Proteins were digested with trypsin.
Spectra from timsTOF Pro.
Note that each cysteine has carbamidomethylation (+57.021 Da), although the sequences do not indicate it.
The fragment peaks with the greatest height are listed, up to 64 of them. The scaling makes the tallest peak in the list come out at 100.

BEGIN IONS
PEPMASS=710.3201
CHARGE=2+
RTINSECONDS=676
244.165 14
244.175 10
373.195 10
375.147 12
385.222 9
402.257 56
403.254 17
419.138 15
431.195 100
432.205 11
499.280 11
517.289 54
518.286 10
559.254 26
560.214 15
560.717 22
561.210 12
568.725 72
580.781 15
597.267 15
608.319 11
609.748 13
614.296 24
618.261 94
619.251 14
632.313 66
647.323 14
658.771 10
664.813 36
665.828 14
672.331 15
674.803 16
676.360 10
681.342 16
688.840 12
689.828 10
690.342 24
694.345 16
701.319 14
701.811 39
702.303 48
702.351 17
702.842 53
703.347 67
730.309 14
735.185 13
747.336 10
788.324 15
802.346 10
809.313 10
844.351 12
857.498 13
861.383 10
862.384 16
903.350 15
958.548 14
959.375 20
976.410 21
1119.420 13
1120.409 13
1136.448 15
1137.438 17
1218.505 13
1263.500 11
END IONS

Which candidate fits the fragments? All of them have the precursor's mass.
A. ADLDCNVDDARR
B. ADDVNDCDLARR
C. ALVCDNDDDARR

Choose C, ALVCDNDDDARR. Totals of matched b and y ions: 6 for A, 2 for B and 14 for C.

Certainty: 99%
Peak assignments: y3 at 402.257, y7^2+ at 431.195, y4-18 at 499.280, y4 at 517.289, b5 at 559.254, y9-17^2+ at 560.214, y9^2+ at 568.725, y10-17^2+ at 609.748, y5-18 at 614.296, y10^2+ at 618.261, y5 at 632.313, y11^2+ at 674.803, prec-18^2+ at 701.319, prec-17^2+ at 701.811, y6-17 at 730.309, y6 at 747.336, b7 at 788.324, y7-17 at 844.351, y7 at 861.383, b8 at 903.350, y8-17 at 959.375, y8 at 976.410, y9-17 at 1119.420, y9 at 1136.448, y10-17 at 1218.505